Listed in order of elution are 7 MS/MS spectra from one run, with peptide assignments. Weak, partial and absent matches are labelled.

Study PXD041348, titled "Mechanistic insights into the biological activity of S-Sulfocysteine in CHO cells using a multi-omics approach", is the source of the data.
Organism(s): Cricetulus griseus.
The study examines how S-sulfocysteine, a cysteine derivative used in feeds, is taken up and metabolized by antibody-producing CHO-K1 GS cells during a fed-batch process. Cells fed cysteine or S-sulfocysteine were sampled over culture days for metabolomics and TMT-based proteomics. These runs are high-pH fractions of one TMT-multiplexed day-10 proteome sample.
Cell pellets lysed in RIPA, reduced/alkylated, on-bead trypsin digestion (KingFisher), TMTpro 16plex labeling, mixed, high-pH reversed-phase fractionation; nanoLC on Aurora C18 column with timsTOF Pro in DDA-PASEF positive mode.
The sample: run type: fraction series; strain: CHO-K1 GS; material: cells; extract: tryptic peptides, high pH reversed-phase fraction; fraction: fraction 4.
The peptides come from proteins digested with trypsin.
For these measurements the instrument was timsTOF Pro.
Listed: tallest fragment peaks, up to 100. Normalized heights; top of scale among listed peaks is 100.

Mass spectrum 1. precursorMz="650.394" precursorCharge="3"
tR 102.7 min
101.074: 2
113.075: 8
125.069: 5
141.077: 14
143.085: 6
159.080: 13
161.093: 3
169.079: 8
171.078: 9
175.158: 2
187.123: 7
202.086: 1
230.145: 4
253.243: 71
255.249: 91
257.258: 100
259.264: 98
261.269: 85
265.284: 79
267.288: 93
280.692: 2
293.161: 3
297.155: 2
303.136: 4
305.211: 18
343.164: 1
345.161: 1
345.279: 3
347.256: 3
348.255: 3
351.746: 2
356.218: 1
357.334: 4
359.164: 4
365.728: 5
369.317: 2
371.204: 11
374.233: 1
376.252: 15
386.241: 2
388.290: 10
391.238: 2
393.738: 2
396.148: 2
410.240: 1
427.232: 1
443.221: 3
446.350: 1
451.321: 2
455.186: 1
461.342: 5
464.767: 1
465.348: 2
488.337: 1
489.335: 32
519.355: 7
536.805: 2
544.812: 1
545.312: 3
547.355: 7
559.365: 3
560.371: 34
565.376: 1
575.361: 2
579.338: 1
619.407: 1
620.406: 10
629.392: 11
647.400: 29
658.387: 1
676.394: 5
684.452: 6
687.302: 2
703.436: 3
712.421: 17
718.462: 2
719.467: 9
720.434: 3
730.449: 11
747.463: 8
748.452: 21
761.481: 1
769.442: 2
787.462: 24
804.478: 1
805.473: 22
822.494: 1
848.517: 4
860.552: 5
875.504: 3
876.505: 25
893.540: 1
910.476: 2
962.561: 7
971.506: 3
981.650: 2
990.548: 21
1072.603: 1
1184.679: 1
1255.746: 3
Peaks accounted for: 451.321 (y1); 747.463 (y5); 374.233 (y5++); 860.552 (y6); 787.462 (y14++); 376.252 (b1); 489.335 (b2); 560.371 (b3); 647.400 (b4); 748.452 (b5); 805.473 (b6); 876.505 (b7); 990.548 (b8); 365.728 (y5-NH3++); 629.392 (b4-H2O); 730.449 (b5-H2O); 1072.603 (b9-NH3); 1184.679 (b10-H2O); 348.255 (a1); 461.342 (a2); 619.407 (a4); 848.517 (a7); 962.561 (a8); 297.155 (int(VT[-18.0106]GG)); 305.211 (intact tag)
Possible identities: {"[+304.2071]-AIASTGANVIVT[-18.0106]GGK[+304.2071]": "75%"}

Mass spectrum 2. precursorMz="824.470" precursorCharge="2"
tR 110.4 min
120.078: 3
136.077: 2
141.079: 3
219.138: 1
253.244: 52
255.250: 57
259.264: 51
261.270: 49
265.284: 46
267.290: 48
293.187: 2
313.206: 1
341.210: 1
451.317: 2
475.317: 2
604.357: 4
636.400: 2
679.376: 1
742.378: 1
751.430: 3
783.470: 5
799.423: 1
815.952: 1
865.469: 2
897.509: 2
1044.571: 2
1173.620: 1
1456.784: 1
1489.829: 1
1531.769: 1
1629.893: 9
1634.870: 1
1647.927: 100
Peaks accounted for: 451.317 (y1); 636.400 (y3); 783.470 (y4); 897.509 (y5); 1044.571 (y6); 1173.620 (y7); 475.317 (b2); 604.357 (b3); 751.430 (b4); 865.469 (b5); 815.952 (prec-NH3++); 1647.927 (prec); 120.078 (imm(F))
Possible identities: {"[+304.2071]-AVEFNFGQK[+304.2071]": "90%"}
Termini: one end was not made by the enzyme

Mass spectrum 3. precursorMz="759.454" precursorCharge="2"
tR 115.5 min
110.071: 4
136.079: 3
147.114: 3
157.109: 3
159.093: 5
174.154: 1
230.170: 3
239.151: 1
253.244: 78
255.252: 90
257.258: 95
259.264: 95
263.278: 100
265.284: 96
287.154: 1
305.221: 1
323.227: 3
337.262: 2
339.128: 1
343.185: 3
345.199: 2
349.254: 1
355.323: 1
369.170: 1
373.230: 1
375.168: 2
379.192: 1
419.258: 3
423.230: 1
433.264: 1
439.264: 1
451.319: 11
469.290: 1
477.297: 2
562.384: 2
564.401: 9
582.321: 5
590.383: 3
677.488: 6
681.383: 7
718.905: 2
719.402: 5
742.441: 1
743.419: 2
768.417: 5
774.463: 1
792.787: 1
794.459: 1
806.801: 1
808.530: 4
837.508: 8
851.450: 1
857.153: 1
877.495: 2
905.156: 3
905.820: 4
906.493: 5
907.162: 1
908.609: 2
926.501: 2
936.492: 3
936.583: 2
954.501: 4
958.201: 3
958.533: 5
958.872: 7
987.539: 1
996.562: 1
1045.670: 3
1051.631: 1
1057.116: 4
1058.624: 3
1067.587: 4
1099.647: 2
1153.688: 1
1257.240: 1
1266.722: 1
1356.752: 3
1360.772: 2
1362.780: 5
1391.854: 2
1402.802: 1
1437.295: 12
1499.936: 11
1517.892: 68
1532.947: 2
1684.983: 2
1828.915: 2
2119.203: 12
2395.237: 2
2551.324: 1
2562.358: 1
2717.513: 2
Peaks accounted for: 451.319 (y1); 564.401 (y2); 837.508 (y4); 936.583 (y5); 1099.647 (y6); 419.258 (b1); 582.321 (b2); 681.383 (b3); 768.417 (b4); 954.501 (b5); 1067.587 (b6); 936.492 (b5-H2O); 926.501 (a5); 1517.892 (prec); 159.093 (imm(W))
Possible identities: {"[+304.2071]-NYVSWIK[+304.2071]": "80%"}

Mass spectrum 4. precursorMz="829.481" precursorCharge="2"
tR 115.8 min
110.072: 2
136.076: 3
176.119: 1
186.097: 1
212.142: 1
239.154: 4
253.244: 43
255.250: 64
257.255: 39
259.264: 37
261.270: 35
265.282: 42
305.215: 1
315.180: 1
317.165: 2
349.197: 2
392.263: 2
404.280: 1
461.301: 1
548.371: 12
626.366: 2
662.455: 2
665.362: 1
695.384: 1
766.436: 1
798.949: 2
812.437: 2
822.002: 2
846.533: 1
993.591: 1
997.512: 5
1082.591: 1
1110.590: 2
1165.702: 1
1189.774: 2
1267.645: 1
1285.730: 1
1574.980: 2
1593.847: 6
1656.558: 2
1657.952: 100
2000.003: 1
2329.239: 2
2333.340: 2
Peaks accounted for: 548.371 (y2); 846.533 (y5); 993.591 (y6); 665.362 (b3); 812.437 (b4); 997.512 (b6); 1110.590 (b7); 1082.591 (a7); 1657.952 (prec); 305.215 (intact tag)
Possible identities: {"[+304.2071]-SC[+57.0215]LFGQLPK[+304.2071]": "40%"}

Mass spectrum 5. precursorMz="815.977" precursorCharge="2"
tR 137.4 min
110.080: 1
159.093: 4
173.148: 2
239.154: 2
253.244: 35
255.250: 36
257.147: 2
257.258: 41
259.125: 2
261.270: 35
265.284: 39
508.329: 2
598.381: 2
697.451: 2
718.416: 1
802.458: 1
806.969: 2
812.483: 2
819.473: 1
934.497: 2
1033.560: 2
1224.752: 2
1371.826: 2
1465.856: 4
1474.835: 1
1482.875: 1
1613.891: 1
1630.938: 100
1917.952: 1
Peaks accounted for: 598.381 (y2); 697.451 (y3); 812.483 (y4); 819.473 (b4); 934.497 (b5); 1033.560 (b6); 1465.856 (b7); 806.969 (prec-H2O++); 1630.938 (prec); 159.093 (imm(W))
Possible identities: {"[+304.2071]-SQWLDVK[+304.2071]F": "80%"}

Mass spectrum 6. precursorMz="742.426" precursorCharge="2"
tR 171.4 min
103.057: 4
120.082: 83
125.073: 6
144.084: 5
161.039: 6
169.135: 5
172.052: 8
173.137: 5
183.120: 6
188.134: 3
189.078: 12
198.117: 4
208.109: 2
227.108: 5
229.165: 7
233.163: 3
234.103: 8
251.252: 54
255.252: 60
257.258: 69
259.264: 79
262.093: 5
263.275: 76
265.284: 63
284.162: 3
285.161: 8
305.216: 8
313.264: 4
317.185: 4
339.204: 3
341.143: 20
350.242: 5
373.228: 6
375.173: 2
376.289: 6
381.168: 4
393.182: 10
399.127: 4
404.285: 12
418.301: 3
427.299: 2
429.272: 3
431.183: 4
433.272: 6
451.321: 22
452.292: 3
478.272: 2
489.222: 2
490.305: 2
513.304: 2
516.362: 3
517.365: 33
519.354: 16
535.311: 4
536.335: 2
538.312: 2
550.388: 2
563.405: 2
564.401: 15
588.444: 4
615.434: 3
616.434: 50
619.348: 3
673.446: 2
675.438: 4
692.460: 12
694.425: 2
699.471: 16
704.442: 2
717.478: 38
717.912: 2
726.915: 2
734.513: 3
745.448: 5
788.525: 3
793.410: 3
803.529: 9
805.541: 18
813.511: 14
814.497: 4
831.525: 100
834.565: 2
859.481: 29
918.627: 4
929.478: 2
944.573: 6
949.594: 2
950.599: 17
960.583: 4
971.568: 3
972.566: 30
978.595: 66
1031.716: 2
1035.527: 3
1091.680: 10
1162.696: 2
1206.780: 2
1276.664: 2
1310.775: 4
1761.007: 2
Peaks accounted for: 393.182 (y3); 404.285 (b1); 517.365 (b2); 616.434 (b3); 717.478 (b4); 831.525 (b5); 978.595 (b6); 1091.680 (b7); 375.173 (y3-H2O); 699.471 (b4-H2O); 813.511 (b5-H2O); 814.497 (b5-NH3); 960.583 (b6-H2O); 376.289 (a1); 588.444 (a3); 803.529 (a5); 950.599 (a6); 120.082 (imm(F)); 305.216 (intact tag)
Possible identities: {"[+304.2071]-VLVTNFIC[+57.0215]TL": "99%"}
From protein: Methionine--tRNA ligase, cytoplasmic (Mars1, G3HW44) | Location: 780-789 | Termini: one end was not made by the enzyme

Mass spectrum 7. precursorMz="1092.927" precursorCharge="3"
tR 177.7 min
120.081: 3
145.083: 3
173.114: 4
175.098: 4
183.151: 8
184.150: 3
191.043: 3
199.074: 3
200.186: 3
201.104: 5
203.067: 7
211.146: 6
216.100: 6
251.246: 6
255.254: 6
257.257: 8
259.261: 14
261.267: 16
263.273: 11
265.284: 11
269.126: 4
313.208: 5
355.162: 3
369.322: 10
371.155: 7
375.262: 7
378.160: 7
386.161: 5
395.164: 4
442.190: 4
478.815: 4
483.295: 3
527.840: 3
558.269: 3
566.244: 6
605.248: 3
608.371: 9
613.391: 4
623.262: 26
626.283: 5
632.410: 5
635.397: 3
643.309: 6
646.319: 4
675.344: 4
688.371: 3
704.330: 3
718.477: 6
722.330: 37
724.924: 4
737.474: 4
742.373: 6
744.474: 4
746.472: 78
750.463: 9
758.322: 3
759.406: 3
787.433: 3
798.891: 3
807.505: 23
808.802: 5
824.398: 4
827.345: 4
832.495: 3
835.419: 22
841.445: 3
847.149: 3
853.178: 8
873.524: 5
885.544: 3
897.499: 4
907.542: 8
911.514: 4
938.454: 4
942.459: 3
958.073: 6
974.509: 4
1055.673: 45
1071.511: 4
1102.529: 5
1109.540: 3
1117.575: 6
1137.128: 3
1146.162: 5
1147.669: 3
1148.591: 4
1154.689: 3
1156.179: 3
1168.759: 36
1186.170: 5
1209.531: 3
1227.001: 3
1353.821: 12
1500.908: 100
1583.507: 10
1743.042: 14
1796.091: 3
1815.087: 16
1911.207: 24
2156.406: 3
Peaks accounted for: 378.160 (y4); 566.244 (y6); 623.262 (y7); 722.330 (y8); 835.419 (y9); 746.472 (b4); 1055.673 (b7); 1168.759 (b8); 1353.821 (b10); 1500.908 (b11); 1743.042 (b13); 203.067 (y2-NH3); 605.248 (y7-H2O); 704.330 (y8-H2O); 1796.091 (b14-H2O); 718.477 (a4); 608.371 (int(PLVIGQ)); 120.081 (imm(F))
Possible identities: {"[+304.2071]-IQSIPLVIGQFLEAVDQNTAIVGSTTGSN": "90%"}
Termini: one end was not made by the enzyme